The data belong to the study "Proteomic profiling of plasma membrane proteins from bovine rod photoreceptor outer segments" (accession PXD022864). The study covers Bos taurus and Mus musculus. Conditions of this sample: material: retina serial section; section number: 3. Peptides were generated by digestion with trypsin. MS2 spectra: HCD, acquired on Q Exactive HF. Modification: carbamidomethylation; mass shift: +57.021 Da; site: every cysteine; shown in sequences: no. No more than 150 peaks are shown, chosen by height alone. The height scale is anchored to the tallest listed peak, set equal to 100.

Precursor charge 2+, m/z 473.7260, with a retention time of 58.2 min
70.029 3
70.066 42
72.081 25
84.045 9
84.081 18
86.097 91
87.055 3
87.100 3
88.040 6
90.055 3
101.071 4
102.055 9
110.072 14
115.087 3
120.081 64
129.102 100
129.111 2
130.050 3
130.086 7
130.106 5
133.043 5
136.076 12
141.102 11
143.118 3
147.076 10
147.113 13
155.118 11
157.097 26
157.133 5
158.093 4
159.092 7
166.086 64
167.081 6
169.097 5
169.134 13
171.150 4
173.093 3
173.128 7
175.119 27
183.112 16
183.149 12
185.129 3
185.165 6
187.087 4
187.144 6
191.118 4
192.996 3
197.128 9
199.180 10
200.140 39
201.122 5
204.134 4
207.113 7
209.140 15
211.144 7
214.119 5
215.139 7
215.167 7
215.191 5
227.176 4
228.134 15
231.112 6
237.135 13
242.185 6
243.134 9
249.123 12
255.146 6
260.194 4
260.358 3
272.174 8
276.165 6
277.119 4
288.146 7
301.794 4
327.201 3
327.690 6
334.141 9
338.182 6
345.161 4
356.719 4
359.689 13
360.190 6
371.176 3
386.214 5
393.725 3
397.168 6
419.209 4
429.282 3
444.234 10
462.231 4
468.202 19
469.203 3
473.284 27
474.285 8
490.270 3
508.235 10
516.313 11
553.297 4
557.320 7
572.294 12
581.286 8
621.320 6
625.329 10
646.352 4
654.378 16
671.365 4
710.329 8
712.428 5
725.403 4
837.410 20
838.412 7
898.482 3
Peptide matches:
#1 HVCALEAF (0.60)
Observed mass: 945.437 Da
Marked peaks: y1 at 166.086 | b2 at 237.135 | b3 at 397.168 | b4 at 468.202 | b5 at 581.286 | b6 at 710.329 | a2 at 209.140 | internal-CAL at 345.161 | immonium V at 72.081 | immonium E-H2O at 84.045 | immonium L/I at 86.097 | immonium E at 102.055 | immonium H at 110.072 | immonium F at 120.081 | immonium C(cam) at 133.043 | immonium L/I 13C at 87.100 | b4 13C at 469.203